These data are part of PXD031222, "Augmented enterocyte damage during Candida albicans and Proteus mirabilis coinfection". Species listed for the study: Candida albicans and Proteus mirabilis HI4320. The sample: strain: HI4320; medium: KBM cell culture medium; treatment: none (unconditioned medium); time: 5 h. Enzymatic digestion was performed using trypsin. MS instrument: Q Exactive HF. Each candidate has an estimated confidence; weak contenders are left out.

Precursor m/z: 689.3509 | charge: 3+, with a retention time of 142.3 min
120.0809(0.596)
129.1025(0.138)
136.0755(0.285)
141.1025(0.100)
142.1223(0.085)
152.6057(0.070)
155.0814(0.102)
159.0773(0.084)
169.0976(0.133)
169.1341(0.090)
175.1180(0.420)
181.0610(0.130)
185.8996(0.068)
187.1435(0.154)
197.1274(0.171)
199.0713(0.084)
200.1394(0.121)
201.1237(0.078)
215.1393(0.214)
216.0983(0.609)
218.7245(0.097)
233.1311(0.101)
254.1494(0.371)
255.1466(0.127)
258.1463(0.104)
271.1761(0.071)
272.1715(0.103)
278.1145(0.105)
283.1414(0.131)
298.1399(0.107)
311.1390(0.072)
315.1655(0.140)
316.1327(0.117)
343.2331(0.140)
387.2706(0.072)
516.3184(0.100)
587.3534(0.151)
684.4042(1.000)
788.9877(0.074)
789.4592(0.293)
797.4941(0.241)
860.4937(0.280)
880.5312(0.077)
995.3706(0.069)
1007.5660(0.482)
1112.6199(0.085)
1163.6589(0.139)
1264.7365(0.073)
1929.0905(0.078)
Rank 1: SQVYNFSAGPAM(+15.99)LPAEVLR
How sure: 99%
Alternative assignments: n/a
Modifications: oxidation on M12; Molecular formula: C92H144N24O28S; Calculated monoisotopic mass: 2065.0303 Da; Error: +0.3 ppm; Matched intensity: 54%; Cleavages seen: 9 of 18; From protein: Phosphoserine aminotransferase (serC, B4ET24); Taxon: Proteus mirabilis; Neutral mass: 2065.031 Da; Order not fixed by the main ion series: S1-Q2, Y4-G9, P10-M12, V17-L18
Peak identities: 175.1180: y_1, 387.2706: y_3, 516.3184: y_4, 587.3534: y_5, 684.4042: y_6, 797.4941: y_7, 1112.6199: y_10, 216.0983: b_2, 315.1655: b_3, 271.1761: y_2-NH3, 880.5312: y_8-CH4SO, 199.0713: b_2-NH3, 298.1399: b_3-NH3, 141.1025: internal-PA-CO, 155.0814: internal-GP, 159.0773: internal-SA, 169.0976: internal-PA, 278.1145: internal-YN, 316.1327: internal-PAM(+15.99), 120.0809: imm(F), 136.0755: imm(Y)